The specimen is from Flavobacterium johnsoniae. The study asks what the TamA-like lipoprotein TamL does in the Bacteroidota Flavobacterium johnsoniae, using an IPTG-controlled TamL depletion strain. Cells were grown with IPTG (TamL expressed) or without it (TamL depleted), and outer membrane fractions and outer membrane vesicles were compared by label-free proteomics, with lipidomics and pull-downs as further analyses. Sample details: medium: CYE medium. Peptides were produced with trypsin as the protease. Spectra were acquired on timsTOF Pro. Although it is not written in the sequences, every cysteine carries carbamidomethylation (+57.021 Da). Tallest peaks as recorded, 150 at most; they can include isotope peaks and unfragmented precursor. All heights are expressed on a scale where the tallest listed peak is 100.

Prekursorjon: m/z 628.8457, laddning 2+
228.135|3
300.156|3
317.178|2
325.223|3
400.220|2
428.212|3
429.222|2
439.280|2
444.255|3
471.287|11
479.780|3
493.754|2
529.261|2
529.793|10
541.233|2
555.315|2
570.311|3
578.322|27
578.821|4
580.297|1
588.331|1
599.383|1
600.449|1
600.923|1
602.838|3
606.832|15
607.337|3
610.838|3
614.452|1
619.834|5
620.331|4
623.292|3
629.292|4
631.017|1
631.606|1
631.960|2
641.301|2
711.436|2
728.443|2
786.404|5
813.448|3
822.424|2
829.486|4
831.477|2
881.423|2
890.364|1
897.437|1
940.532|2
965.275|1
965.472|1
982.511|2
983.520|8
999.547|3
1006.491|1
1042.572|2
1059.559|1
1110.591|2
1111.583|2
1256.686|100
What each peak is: 300.156 b3+; 325.223 int(KPV); 400.220 a4+; 428.212 b4+; 471.287 y4+; 529.261 b5+; 529.793 y9++; 578.322 y10++; 578.821 y10++ M+1; 599.383 y5+; 619.834 precursor-H2O++; 620.331 precursor-H2O++ M+1; 728.443 y6+; 786.404 b7+; 829.486 y7+; 982.511 b9+; 1110.591 b10+; 1256.686 precursor+
Hits: {"TPTQTEKPVQK": 0.99}
Mods: none
Molecular formula: C54H93N15O19
Calculated monoisotopic mass: 1255.6772 Da
Precursor mass error: -0.3 ppm
Bond coverage: 9 of 10
Protein: Translation initiation factor IF-2 (infB, A5FJF9)
Protein's organism: Flavobacterium johnsoniae
Observed mass: 1255.677 Da